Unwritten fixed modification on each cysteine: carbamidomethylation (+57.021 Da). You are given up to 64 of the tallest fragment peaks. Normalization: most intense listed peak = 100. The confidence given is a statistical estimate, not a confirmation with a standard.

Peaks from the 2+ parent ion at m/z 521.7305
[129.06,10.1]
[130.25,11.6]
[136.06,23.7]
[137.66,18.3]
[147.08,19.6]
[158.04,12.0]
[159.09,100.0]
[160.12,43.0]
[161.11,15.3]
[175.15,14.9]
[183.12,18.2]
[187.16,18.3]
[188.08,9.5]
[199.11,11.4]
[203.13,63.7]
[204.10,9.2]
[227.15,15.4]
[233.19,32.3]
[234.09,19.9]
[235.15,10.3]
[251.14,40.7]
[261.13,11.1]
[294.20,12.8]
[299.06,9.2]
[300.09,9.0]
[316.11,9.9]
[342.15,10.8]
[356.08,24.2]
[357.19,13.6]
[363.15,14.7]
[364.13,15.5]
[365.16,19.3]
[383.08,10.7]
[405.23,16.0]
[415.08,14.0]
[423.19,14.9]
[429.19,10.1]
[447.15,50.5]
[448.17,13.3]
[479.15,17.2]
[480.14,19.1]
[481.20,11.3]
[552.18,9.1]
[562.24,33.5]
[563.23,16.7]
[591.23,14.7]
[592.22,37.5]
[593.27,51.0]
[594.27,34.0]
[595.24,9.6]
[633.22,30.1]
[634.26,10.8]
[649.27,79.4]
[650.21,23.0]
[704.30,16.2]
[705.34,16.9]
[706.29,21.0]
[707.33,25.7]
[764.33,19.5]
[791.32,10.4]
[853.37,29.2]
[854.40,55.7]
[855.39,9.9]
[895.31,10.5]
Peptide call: FMDPEEFK
ID confidence: probable, 90%
Mods: none; Formula: C48H67N9O15S; Calculated mass: 1041.4477 Da; Matched intensity: 19%; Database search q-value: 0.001; Taxon: Trichodesmium erythraeum; Measured neutral mass: 1041.446 Da; Order not fixed by the main ion series: none
Peak annotations:
* 129.06 = y1-H2O
* 147.08 = y1
* 251.14 = a2
* 261.13 = b2-H2O
* 294.20 = y2
* 405.23 = y3-H2O
* 423.19 = y3
* 552.18 = y4
* 649.27 = y5
* 650.21 = y5 13C
* 764.33 = y6
* 895.31 = y7

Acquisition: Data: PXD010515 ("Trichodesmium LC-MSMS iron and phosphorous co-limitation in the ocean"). The analysed material came from Trichodesmium erythraeum IMS101. Sample details: strain: IMS101. The proteins had been digested by trypsin. MS used: Orbitrap Fusion. The fragment scans are low resolution (about ±0.5 m/z).